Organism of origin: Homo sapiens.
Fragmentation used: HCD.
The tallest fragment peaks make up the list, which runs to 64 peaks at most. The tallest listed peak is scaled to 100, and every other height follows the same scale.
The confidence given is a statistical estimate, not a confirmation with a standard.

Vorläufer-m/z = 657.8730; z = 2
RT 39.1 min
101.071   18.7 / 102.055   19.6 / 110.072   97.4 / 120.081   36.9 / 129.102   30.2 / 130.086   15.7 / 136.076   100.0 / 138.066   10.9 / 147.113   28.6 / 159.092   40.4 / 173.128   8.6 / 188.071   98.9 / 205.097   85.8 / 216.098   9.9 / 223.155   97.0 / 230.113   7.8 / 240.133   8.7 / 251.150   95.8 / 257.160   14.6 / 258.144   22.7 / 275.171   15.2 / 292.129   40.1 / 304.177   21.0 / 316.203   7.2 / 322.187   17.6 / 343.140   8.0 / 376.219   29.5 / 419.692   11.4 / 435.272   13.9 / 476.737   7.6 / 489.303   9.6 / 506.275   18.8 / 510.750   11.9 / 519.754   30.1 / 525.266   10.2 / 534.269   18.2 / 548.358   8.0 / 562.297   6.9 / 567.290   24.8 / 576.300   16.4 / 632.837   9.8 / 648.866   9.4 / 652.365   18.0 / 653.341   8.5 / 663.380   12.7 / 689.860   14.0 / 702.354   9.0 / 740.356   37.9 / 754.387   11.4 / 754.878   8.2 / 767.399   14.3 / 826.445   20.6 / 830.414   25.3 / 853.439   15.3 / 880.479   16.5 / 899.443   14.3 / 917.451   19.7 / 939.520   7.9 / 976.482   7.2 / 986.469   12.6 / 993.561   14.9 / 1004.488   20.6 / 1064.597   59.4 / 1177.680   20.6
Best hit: HLALIDYLTQK (prob. 99%)
Elemental formula: C61H99N15O17; Intensity explained: 53%; Backbone bonds with an ion: 10 of 10; Source protein: Vam6/Vps39-like protein (VPS39, Q96JC1); Taxon: Homo sapiens; Measured neutral mass: 1313.731 Da
What each peak is:
101.071	imm Q
110.072	imm H
129.102	y1-H2O
130.086	y1-NH3
136.076	imm Y
147.113	y1
223.155	a2
230.113	internal TQ
251.150	b2
257.160	y2-H2O
258.144	y2-NH3
275.171	y2
304.177	b3-H2O
322.187	b3
376.219	y3
435.272	b4
489.303	y4
548.358	b5
648.866	prec-H2O++
652.365	y5
663.380	b6
767.399	y6
826.445	b7
880.479	y7
939.520	b8
993.561	y8
1064.597	y9
1177.680	y10